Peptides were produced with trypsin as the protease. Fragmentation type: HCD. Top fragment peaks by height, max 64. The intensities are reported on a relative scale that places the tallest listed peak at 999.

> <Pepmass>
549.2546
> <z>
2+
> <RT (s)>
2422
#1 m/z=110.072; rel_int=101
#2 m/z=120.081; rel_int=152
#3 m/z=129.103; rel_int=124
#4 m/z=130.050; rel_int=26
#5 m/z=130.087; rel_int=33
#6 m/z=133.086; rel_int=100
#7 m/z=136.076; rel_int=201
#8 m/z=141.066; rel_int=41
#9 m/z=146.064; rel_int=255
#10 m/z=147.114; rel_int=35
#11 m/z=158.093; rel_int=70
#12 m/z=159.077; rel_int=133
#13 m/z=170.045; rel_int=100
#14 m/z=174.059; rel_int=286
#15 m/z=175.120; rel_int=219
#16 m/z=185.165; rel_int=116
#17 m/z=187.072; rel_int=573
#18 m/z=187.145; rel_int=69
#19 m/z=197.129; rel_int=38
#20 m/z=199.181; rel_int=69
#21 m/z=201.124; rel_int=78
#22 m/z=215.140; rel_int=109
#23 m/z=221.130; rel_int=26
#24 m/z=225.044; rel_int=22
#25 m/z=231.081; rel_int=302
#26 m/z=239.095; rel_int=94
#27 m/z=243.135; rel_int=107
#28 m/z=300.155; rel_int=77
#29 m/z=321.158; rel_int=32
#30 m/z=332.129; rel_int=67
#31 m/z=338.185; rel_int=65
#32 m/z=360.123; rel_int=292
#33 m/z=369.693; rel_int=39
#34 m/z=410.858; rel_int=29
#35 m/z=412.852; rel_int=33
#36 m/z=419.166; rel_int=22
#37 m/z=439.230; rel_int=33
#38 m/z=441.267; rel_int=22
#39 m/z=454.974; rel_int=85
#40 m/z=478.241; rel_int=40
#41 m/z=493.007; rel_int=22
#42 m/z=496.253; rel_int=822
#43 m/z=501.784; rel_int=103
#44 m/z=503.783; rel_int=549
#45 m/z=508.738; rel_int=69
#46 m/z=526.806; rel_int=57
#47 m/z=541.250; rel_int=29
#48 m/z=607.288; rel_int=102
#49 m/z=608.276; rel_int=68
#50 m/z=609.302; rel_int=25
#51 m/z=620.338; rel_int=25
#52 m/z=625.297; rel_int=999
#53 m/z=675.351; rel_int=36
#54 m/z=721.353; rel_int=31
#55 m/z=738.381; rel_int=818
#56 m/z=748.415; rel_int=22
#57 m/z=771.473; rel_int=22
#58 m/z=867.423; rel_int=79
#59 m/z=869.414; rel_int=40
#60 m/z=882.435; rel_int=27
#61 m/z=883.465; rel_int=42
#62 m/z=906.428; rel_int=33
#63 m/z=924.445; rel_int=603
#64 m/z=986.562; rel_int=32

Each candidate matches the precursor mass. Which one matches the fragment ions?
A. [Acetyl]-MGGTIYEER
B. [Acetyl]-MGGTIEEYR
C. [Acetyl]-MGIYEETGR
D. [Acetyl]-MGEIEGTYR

Answer: D
How many b and y ions does each candidate match? 5 for A, 6 for B, 5 for C and 12 for D.

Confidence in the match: 0.99
Ion assignments: {"136.076": "Imm-Y", "141.066": "int. GT-H2O", "146.064": "a1", "158.093": "y1-NH3", "159.077": "int. GT", "174.059": "b1", "175.120": "y1", "187.072": "int. GE", "215.140": "int. EI-CO", "231.081": "b2", "243.135": "int. EI", "300.155": "int. GEI", "321.158": "y2-NH3", "332.129": "a3", "338.185": "y2", "360.123": "b3", "369.693": "y6²⁺", "439.230": "y3", "478.241": "y4-H2O", "496.253": "y4", "607.288": "y5-H2O", "625.297": "y5", "721.353": "y6-NH3", "738.381": "y6", "867.423": "y7", "906.428": "y8-H2O", "924.445": "y8"}